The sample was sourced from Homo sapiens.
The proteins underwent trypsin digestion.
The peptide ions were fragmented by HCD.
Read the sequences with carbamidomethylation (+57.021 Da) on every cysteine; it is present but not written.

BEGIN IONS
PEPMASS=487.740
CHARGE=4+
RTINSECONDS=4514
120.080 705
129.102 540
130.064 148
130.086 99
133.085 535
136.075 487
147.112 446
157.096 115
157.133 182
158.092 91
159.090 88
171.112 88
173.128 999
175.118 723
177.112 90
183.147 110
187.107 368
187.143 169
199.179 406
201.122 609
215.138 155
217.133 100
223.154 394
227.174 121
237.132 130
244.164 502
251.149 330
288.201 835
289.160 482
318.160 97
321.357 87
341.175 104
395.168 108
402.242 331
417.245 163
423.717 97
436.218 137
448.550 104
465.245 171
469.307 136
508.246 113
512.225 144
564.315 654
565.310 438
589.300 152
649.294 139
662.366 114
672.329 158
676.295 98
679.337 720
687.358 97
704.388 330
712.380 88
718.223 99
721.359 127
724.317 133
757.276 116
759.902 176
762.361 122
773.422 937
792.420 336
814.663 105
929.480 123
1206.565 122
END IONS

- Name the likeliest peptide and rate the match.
  1) [Carbamyl]-DVHLPHNYHIDFEIR 0.99

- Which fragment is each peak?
  288.201	y2
175.118	y1
679.337	y5
120.080	imm F
564.315	y4
136.075	imm Y
792.420	y6
465.245	y7++
417.245	y3
672.329	y10++
512.225	int PHNY
929.480	y7
762.361	int PHNYHI
508.246	b4
395.168	b3
448.550	y10+++
158.092	y1-NH3

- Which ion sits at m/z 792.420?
  For m/z 792.420, the assignment is y6: the last 6 residues (IDFEIR), charge 1+.